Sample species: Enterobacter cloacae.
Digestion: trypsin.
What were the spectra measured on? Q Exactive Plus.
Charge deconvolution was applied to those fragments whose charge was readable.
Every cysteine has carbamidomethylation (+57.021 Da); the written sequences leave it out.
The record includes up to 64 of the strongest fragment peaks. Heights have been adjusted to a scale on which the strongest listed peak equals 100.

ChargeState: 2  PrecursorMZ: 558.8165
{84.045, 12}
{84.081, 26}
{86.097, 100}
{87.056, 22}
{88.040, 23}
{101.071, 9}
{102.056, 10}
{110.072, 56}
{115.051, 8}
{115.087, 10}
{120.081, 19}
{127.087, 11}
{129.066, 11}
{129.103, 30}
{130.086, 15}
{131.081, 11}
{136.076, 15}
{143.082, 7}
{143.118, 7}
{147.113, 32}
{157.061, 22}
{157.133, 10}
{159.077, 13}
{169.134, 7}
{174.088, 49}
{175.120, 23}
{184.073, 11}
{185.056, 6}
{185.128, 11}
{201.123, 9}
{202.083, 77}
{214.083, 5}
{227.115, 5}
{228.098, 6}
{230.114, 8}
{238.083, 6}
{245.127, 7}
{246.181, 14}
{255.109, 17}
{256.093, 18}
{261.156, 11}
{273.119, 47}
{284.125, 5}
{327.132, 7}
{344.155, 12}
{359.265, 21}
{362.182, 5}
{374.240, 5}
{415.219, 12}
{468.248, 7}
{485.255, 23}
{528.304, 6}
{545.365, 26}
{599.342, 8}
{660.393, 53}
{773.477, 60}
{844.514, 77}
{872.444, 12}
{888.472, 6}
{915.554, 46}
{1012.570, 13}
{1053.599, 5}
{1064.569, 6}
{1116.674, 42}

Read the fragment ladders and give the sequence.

The uncharged mass of the precursor at m/z 558.8165 (2+) is 1115.618 Da.

y series from the C-terminal end, starting value H2O + H+ (19.018):
y1 147.113: +128.095 = K
y2 246.181: +99.068 = V
y3 359.265: +113.084 = L/I
y5 545.365: +186.100 = a mass that would fit S + V
y6 660.393: +115.028 = D
y7 773.477: +113.084 = L/I
y8 844.514: +71.037 = A
y9 915.554: +71.040 = A
Whole peptide (MH+) minus the last y ion: 201.07 = a mass that would fit N + S

Reading from the N-terminal end, the b series starts at a proton (1.007):
b2 202.083: +201.076 = a mass that would fit N + S
b3 273.119: +71.036 = A
b4 344.155: +71.036 = A

From these steps alone: [201.076 Da]AALD[186.100 Da]LVK. Each L may be isoleucine.

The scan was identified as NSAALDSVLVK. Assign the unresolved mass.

Gap 201.076 -> NS (201.075)
Gap 186.100 -> SV (186.100)
Total: 1115.619 Da calculated, 1115.618 Da from the precursor.

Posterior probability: 99%
Peak labels:
mz,ion
147.11,y(1)
246.18,y(2)
359.27,y(3)
545.37,y(5)
660.39,y(6)
773.48,y(7)
844.51,y(8)
915.55,y(9)
202.08,b(2)
273.12,b(3)
344.16,b(4)
129.10,y(1)-18
130.09,y(1)-17
184.07,b(2)-18
185.06,b(2)-17
255.11,b(3)-18
256.09,b(3)-17
327.13,b(4)-17
87.06,a(1)
174.09,a(2)
245.13,a(3)
115.09,int(AA-28)
131.08,int(SA-28)
143.08,int(AA)
157.13,int(AL-28)
159.08,int(SA)
185.13,int(AL)
230.11,int(SAA)
415.22,int(LDSV)
84.08,imm(K-17)
86.10,imm(L/I)
88.04,imm(D)